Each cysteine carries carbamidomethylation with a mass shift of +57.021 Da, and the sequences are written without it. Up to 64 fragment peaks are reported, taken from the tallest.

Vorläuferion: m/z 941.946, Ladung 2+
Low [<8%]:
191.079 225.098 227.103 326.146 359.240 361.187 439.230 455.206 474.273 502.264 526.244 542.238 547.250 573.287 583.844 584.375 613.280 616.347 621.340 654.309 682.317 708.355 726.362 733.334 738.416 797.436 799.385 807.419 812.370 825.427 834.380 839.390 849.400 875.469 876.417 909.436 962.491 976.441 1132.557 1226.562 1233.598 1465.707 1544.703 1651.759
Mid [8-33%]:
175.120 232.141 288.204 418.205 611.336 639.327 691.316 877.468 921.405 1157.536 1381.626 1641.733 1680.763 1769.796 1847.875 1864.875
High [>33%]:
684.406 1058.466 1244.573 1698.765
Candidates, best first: {"IAGPYHSVHSTWEGEGR": 0.99}
Calculated monoisotopic mass: 1881.8758 Da
From protein: Aminopeptidase N (pepN5, A0ABY3Z653)
Position in protein: 195-211
Taxon: Streptomyces rimosus
Measured neutral mass: 1881.877 Da
What each peak is: 175.120 is y1; 225.098 is int HS; 232.141 is y2; 326.146 is int HST; 361.187 is y3; 418.205 is y4; 455.206 is int GPYH; 474.273 is a5; 502.264 is b5; 547.250 is y5; 611.336 is a6; 639.327 is b6; 682.317 is y12-H2O++; 691.316 is y12++; 708.355 is b7-H2O; 726.362 is b7; 733.334 is y6; 797.436 is a8; 807.419 is b8-H2O; 812.370 is y14-H2O++; 825.427 is b8; 834.380 is y7; 921.405 is y8; 962.491 is b9; 1058.466 is y9; 1132.557 is b11-H2O; 1157.536 is y10; 1226.562 is y11-H2O; 1244.573 is y11; 1381.626 is y12; 1465.707 is b13; 1544.703 is y13; 1641.733 is y14; 1651.759 is b15; 1680.763 is y15-H2O; 1698.765 is y15; 1769.796 is y16

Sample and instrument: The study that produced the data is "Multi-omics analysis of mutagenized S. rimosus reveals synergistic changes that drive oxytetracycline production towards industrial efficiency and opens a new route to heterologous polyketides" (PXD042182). Organism(s): Streptomyces rimosus subsp. rimosus. Cleaved with trypsin. The experiment used Q Exactive HF as its mass spectrometer. Fragment peaks have been charge-reduced to 1+ wherever their charge could be determined.